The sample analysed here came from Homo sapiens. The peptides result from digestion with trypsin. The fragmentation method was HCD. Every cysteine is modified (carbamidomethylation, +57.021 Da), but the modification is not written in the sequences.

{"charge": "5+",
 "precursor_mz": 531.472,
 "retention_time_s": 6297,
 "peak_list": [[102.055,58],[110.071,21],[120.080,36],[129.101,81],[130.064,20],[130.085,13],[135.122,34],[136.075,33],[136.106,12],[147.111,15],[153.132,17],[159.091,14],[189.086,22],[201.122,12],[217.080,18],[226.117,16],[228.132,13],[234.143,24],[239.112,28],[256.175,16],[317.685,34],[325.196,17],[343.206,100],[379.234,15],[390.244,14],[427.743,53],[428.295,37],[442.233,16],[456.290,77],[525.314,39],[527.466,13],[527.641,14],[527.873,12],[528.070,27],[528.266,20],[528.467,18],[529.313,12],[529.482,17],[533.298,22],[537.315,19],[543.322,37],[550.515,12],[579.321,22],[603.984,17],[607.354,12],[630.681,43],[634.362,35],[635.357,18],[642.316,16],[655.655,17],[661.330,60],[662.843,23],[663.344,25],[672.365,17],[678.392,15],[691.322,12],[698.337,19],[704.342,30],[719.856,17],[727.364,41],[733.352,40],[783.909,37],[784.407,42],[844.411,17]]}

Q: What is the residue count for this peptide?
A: Its length is 22 residues.

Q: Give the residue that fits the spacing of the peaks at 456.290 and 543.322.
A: Difference 87.032, in line with serine (S) (residue mass 87.032).

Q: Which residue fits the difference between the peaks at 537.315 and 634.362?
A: Here the gap is 97.047, a match for proline (P) with its residue mass of 97.053.

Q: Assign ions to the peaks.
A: {"102.055": "E immonium", "120.080": "b2-17^2", "129.101": "y1-18", "130.085": "y1-17", "136.075": "Y immonium", "147.111": "y1", "159.091": "W immonium", "189.086": "int(SE-28)", "201.122": "int(SI)", "217.080": "int(SE)", "234.143": "y2", "256.175": "b2", "317.685": "y5^2", "325.196": "b3-18", "343.206": "b3", "390.244": "y3", "428.295": "a4", "442.233": "y10^3", "456.290": "b4", "525.314": "b5-18", "527.873": "precursor-18^5", "528.070": "precursor-17^5", "528.266": "int(RAWN)", "537.315": "y4", "543.322": "b5", "603.984": "y14^3", "634.362": "y5", "642.316": "y15^3", "661.330": "y16^3", "662.843": "y10^2", "663.344": "y10^2 M+1", "672.365": "b6", "704.342": "y17^3", "727.364": "y11^2", "733.352": "y18^3", "783.909": "y12^2", "784.407": "y12^2 M+1", "844.411": "b8"}

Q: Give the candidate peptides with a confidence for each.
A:
1. RVSISEGDDKIEYRAWNPFRSK (almost certain)